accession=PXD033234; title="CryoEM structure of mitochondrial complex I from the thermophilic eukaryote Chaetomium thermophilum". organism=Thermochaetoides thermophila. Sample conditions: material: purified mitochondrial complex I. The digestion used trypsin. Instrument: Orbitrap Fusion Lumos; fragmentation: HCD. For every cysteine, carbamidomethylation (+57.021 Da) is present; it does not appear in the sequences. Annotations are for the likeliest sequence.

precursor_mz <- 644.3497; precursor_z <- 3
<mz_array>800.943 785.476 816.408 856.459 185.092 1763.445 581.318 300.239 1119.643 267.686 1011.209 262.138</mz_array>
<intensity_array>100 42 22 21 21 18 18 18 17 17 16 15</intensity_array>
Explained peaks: [(262.138, "y2 +DK"), (785.476, "y7"), (800.943, "y14^2"), (1119.643, "y10-18"), (856.459, "y15-17^2"), (185.092, "b2-18")]
Ranked matches:
#1 TTQPQHTSHKPSIIIDK, low, 60%
#2 something unlisted, low, 40%
Measured neutral mass: 1930.027 Da